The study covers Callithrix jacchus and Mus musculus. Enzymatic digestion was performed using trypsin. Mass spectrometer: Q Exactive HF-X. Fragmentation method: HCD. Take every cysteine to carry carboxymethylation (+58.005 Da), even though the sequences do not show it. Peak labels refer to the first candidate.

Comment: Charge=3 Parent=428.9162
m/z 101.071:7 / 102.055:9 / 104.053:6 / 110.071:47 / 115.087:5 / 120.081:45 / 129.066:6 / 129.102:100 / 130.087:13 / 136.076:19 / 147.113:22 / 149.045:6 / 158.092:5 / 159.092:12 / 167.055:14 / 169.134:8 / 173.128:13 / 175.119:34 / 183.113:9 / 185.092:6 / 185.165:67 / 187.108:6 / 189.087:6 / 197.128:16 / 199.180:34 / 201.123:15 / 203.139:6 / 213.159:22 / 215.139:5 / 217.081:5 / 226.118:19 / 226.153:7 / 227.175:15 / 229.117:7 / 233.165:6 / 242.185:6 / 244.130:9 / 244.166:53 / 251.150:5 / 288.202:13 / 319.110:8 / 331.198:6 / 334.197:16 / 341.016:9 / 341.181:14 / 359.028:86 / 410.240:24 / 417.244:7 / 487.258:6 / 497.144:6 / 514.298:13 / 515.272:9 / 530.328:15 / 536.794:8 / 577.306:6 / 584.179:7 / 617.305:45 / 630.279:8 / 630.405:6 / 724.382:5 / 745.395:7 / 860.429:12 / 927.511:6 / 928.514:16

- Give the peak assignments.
  158.092  y1-NH3
175.119  y1
185.165  a2
213.159  b2
487.258  y8(2+)
536.794  y9(2+)
617.305  y5
745.395  y6
860.429  y7

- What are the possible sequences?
  VIVLDKPCLAR, probability 99%

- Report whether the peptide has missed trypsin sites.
  There are none.